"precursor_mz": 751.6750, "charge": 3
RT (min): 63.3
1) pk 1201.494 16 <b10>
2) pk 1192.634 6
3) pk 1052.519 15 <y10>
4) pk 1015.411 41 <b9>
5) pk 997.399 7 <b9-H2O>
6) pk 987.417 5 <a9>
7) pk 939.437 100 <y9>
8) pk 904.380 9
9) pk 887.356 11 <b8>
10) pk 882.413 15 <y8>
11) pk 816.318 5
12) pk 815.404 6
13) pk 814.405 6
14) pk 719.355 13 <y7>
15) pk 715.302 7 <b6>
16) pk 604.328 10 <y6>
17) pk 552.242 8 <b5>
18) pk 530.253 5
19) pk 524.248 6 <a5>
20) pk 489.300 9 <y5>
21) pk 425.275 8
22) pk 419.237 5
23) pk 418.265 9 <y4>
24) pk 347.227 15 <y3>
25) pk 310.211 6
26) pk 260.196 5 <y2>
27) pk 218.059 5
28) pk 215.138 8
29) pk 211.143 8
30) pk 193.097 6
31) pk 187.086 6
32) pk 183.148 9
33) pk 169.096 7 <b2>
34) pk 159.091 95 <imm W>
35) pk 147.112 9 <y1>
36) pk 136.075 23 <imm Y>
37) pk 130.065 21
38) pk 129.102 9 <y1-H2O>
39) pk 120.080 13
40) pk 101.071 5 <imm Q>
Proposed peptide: APYGYYGDQWIGYDDAASLK (confidence 0.99)
Theoretical neutral mass: 2252.0062 Da
Mass error: -1.3 ppm
Explained intensity: 77%
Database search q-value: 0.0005
Residues the ladder does not order: A1-P2, Y3-Y5, G7-D8

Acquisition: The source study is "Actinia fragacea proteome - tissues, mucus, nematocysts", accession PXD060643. This sample is of Actinia fragacea origin. The sample: extract: SDT buffer protein extract, trypsin digest. Enzyme used for proteolysis: trypsin. The instrument was Q Exactive HF.